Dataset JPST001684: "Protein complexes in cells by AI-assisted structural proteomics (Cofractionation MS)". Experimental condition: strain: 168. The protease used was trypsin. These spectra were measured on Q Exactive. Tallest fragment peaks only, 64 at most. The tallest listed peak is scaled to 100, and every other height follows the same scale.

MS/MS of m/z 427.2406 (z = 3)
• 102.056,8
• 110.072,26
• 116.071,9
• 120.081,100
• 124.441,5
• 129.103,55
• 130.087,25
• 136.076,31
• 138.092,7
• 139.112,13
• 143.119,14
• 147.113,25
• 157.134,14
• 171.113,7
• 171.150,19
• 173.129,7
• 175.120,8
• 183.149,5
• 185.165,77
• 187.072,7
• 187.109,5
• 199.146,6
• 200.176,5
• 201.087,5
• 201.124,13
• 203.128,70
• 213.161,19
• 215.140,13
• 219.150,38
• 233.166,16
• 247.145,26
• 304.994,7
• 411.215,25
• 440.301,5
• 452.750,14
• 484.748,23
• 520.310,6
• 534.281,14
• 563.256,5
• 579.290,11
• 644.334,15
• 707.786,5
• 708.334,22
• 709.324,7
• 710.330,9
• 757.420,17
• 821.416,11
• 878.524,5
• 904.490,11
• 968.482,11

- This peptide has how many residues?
  10 amino acid residues.

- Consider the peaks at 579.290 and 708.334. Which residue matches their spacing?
  The gap equals 129.044 and corresponds to glutamate (E), which has a residue mass of 129.043.

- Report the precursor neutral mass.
  First m/z − 1.00728, then × 3: 1278.700 Da.

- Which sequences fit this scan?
  IVVFIEEM(+15.99)RK [near certain, 99%]

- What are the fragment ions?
  immonium E 102.056, immonium F 120.081, y1-H2O 129.103, y1-NH3 130.087, y1 147.113, internal-VV-CO 171.150, a2 185.165, internal-VV 199.146, b2 213.161, internal-VF-CO 219.150, internal-VF 247.145, y6++ 411.215, y7-CH4SO++ 452.750, y7++ 484.748, y8++ 534.281, y4 579.290, y5-CH4SO 644.334, y5 708.334, y6-CH4SO 757.420, y6 821.416, y7-CH4SO 904.490, y7 968.482

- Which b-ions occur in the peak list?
  b2.

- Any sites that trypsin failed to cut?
  The missed-cleavage count is 1, with no cut after R9.